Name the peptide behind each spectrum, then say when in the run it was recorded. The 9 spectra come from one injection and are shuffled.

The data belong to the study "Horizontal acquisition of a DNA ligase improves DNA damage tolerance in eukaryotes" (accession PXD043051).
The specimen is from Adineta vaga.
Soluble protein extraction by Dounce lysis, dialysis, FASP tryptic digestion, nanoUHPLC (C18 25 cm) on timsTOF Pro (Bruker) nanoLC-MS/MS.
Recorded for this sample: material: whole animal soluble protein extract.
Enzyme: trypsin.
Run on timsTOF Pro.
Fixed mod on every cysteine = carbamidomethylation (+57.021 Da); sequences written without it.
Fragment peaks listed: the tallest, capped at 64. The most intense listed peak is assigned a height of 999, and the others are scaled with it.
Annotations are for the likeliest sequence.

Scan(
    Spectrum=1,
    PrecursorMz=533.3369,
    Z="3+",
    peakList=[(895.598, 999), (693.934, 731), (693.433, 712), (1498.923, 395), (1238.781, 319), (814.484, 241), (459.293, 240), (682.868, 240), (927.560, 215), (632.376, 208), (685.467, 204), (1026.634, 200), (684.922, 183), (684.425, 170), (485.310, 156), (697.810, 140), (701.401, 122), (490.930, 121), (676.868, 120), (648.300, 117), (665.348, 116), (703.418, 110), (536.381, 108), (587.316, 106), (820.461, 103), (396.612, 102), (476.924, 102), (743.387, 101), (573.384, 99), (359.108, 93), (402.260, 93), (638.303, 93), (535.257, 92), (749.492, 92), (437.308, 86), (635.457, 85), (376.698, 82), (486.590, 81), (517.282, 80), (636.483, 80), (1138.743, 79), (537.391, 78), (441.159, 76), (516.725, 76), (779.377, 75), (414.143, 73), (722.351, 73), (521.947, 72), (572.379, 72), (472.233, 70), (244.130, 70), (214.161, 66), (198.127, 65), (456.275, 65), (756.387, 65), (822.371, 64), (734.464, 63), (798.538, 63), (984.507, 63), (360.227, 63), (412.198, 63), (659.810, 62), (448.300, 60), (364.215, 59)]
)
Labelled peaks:
459.293,y(4)
572.379,y(5)
685.467,y(6)
798.538,y(7)
895.598,y(8)
448.300,y(8)^2+
693.433,y(12)^2+
1498.923,y(13)
360.227,b(3)
703.418,b(6)
1026.634,b(9)
1238.781,b(11)
244.130,y(2)-17
684.425,y(12)-18^2+
684.922,y(12)-17^2+
536.381,int(PLLIV)
693.934,y(12)^2+ isotope
Ranking:
#1 VLFTNKPLLIVVNK: 99%
RT: 63.6 min

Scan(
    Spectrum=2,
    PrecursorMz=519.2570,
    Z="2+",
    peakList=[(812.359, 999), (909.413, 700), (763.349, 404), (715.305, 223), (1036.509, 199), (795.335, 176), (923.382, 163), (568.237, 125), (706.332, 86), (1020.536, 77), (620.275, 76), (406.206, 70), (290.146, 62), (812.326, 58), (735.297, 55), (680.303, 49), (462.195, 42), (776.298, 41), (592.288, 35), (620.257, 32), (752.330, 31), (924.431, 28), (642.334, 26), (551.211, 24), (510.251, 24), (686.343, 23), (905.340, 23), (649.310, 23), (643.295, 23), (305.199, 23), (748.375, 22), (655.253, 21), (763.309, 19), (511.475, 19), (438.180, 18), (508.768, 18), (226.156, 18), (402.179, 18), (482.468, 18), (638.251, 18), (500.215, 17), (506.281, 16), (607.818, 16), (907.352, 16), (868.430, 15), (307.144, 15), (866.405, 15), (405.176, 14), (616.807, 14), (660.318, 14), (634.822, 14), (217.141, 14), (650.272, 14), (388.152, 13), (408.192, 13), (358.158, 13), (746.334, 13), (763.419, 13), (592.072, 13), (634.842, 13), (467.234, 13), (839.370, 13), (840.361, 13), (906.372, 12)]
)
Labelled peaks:
290.146,y(2)
405.176,y(3)
568.237,y(4)
715.305,y(5)
358.158,y(5)^2+
812.359,y(6)
909.413,y(7)
226.156,b(2)
748.375,b(6)
388.152,y(3)-17
551.211,y(4)-17
795.335,y(6)-17
305.199,b(3)-18
510.251,precursor-18^2+
408.192,int(PFY)
620.275,int(PPFYD)
638.251,int(PFYDD)
735.297,int(PPFYDD)
Ranking:
#1 KPPFYDDR: 99%
RT: 15.1 min

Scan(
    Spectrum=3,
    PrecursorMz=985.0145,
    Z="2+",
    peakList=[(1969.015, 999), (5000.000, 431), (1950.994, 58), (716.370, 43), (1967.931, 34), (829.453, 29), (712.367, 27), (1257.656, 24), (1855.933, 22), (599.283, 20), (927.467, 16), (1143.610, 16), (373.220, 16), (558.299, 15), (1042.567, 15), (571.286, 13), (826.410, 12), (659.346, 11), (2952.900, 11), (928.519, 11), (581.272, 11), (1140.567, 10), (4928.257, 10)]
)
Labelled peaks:
373.220,y(3)
558.299,y(5)
659.346,y(6)
716.370,y(7)
829.453,y(8)
928.519,y(9)
1042.567,y(10)
1143.610,y(11)
1257.656,y(12)
1855.933,y(17)
599.283,b(5)
712.367,b(6)
826.410,b(7)
927.467,b(8)
1140.567,b(10)
581.272,b(5)-18
571.286,a(5)
1969.015,precursor
Ranking:
#1 LPDSWLNTNVLGTGQPTR: 99%
RT: 73.5 min

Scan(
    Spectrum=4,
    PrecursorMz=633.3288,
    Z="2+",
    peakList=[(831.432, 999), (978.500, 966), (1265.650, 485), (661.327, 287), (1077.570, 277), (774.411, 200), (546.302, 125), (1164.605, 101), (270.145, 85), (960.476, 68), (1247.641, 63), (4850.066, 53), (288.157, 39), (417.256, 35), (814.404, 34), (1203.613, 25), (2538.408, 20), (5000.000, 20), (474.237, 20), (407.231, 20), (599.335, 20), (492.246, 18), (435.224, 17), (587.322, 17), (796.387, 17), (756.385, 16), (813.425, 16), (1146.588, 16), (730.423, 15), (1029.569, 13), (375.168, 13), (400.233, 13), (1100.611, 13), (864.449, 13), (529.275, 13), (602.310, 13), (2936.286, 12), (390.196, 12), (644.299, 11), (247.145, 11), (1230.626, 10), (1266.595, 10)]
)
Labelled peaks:
417.256,y(3)
546.302,y(4)
661.327,y(5)
774.411,y(6)
831.432,y(7)
978.500,y(8)
1077.570,y(9)
1164.605,y(10)
288.157,b(3)
435.224,b(4)
492.246,b(5)
400.233,y(3)-17
529.275,y(4)-17
644.299,y(5)-17
813.425,y(7)-18
814.404,y(7)-17
1146.588,y(10)-18
270.145,b(3)-18
474.237,b(5)-18
587.322,b(6)-18
407.231,a(4)
1265.650,precursor
247.145,int(VF)
Ranking:
#1 TSVFGLDENKR: 99%
RT: 28.7 min

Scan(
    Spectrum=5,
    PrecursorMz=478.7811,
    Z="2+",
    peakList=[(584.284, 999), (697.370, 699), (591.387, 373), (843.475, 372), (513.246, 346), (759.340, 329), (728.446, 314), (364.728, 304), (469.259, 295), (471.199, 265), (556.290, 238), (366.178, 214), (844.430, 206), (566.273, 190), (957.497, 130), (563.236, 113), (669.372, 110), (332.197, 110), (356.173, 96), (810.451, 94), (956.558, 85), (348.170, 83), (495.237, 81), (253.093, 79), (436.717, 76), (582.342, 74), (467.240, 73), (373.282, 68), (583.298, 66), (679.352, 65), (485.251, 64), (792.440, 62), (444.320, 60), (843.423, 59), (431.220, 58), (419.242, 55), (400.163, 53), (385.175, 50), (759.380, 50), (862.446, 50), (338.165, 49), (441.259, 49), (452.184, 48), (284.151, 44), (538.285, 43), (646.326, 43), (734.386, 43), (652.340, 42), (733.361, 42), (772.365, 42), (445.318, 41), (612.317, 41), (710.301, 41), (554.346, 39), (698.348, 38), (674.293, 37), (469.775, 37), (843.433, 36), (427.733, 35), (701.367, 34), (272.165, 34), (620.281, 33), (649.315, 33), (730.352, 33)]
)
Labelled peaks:
373.282,y(3)
444.320,y(4)
591.387,y(5)
728.446,y(6)
364.728,y(6)^2+
843.475,y(7)
366.178,b(3)
513.246,b(4)
584.284,b(5)
697.370,b(6)
810.451,b(7)
348.170,b(3)-18
495.237,b(4)-18
566.273,b(5)-18
679.352,b(6)-18
792.440,b(7)-18
485.251,a(4)
556.290,a(5)
669.372,a(6)
469.775,precursor-18^2+
956.558,precursor
253.093,int(DH)
332.197,int(FAI)
356.173,int(HFA)
400.163,int(DHF)
469.259,int(HFAI)
471.199,int(DHFA)
Ranking:
#1 LDHFAIIK: 99%
RT: 34.8 min

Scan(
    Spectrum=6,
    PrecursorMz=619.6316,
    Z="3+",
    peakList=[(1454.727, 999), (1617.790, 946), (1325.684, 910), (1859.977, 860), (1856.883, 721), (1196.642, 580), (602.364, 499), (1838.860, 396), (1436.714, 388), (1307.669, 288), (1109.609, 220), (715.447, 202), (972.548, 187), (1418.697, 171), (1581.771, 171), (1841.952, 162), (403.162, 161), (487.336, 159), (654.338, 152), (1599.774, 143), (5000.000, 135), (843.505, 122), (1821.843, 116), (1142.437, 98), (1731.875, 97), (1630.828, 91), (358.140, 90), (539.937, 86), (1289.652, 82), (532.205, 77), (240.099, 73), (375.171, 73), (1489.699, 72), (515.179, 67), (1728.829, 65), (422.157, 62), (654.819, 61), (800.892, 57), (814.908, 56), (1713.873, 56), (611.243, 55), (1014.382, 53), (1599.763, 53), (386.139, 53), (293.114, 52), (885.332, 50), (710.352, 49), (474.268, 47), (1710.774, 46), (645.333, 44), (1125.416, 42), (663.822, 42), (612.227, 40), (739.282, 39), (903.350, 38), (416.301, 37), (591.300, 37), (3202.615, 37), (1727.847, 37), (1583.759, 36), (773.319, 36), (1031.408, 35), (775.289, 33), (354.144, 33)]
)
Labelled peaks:
416.301,y(3)
487.336,y(4)
602.364,y(5)
715.447,y(6)
843.505,y(7)
972.548,y(8)
1109.609,y(9)
1196.642,y(10)
1325.684,y(11)
1454.727,y(12)
1617.790,y(13)
539.937,y(13)^3+
240.099,b(2)
403.162,b(3)
532.205,b(4)
885.332,b(7)
1014.382,b(8)
1142.437,b(9)
1710.774,b(14)
1307.669,y(11)-18
654.338,y(11)-18^2+
1436.714,y(12)-18
1599.774,y(13)-18
800.892,y(13)-17^2+
1727.847,y(14)-18
1728.829,y(14)-17
386.139,b(3)-17
515.179,b(4)-17
1125.416,b(9)-17
375.171,a(3)
1856.883,precursor
293.114,int(YE)
354.144,int(ESH)
422.157,int(YEE)
Ranking:
#1 (pyro)-QQYEESHEQIDALRK: 99%
RT: 32.4 min

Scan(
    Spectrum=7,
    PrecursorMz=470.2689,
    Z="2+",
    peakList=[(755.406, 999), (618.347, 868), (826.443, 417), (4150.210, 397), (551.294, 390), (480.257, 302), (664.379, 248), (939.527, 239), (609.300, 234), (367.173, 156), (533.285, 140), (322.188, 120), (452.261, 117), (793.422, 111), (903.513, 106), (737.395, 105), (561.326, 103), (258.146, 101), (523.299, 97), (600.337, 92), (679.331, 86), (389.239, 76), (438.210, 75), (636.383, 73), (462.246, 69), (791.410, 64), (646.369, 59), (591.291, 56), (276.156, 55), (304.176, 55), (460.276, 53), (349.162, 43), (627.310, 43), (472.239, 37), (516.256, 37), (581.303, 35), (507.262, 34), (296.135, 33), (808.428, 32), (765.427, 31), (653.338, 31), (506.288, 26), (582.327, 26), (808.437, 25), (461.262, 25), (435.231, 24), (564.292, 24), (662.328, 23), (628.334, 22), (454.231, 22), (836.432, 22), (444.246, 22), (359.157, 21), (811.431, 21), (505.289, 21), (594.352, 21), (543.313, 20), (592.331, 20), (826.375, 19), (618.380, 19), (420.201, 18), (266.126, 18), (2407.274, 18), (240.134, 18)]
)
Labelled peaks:
276.156,y(2)
389.239,y(3)
460.276,y(4)
561.326,y(5)
618.347,y(6)
755.406,y(7)
826.443,y(8)
322.188,b(3)
480.257,b(5)
551.294,b(6)
664.379,b(7)
793.422,b(8)
258.146,y(2)-18
543.313,y(5)-18
600.337,y(6)-18
737.395,y(7)-18
808.428,y(8)-18
304.176,b(3)-18
462.246,b(5)-18
533.285,b(6)-18
646.369,b(7)-18
452.261,a(5)
523.299,a(6)
636.383,a(7)
765.427,a(8)
461.262,precursor-18^2+
939.527,precursor
266.126,int(AHG)
296.135,int(HGT)
367.173,int(AHGT)
Ranking:
#1 LAHGTALEK: 99%
RT: 3.1 min

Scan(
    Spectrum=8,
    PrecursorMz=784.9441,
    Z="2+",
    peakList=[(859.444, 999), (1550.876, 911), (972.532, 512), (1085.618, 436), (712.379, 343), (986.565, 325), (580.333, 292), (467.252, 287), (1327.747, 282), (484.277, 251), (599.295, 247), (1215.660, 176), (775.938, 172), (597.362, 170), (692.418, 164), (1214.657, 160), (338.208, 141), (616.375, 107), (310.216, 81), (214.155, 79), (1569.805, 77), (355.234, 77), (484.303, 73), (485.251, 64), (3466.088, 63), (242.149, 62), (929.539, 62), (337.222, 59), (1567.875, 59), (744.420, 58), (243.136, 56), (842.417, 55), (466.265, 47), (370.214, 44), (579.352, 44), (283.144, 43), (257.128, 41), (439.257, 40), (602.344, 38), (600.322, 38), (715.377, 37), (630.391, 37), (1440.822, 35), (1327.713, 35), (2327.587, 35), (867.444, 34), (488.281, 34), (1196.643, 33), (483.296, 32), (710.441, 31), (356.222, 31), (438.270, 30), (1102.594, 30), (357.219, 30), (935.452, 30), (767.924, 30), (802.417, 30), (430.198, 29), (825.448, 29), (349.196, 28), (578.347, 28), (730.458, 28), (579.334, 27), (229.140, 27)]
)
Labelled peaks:
485.251,y(3)
599.295,y(4)
712.379,y(5)
859.444,y(6)
972.532,y(7)
1085.618,y(8)
1214.657,y(9)
1327.747,y(10)
1440.822,y(11)
242.149,b(2)
355.234,b(3)
484.277,b(4)
597.362,b(5)
710.441,b(6)
842.417,y(6)-17
1196.643,y(9)-18
337.222,b(3)-18
338.208,b(3)-17
466.265,b(4)-18
467.252,b(4)-17
579.352,b(5)-18
580.333,b(5)-17
214.155,a(2)
775.938,precursor-18^2+
243.136,int(IE)
1215.660,y(9) isotope
Ranking:
#1 QIIELIFLNYFR: 99%
RT: 97.3 min

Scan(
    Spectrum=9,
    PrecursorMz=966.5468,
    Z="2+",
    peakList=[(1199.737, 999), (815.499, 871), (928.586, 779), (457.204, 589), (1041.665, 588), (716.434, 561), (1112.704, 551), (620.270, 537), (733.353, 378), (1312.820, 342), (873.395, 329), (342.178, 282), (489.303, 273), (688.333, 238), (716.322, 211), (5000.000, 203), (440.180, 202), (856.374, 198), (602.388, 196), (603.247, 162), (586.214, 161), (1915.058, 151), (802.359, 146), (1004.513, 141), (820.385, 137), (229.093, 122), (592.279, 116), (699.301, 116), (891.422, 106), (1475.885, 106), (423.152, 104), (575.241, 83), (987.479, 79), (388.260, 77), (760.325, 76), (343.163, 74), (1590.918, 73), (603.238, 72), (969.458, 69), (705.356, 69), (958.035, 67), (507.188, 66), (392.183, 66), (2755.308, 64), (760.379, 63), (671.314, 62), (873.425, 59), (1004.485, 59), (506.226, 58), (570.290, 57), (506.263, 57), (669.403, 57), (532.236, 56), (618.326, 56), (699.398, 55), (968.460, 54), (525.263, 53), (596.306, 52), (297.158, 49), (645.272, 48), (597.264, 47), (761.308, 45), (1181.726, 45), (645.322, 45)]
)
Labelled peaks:
388.260,y(3)
489.303,y(4)
602.388,y(5)
716.434,y(6)
815.499,y(7)
928.586,y(8)
1041.665,y(9)
1112.704,y(10)
1199.737,y(11)
1312.820,y(12)
1475.885,y(13)
1590.918,y(14)
229.093,b(2)
342.178,b(3)
457.204,b(4)
620.270,b(5)
733.353,b(6)
820.385,b(7)
891.422,b(8)
1004.513,b(9)
699.398,y(6)-17
1181.726,y(11)-18
440.180,b(4)-17
603.238,b(5)-17
716.322,b(6)-17
987.479,b(9)-17
705.356,a(6)
958.035,precursor-17^2+
343.163,int(NLD)
392.183,int(LDY)
506.226,int(NLDY)
Ranking:
#1 NNLDYLSAILVNLTQLK: 99%
RT: 100.3 min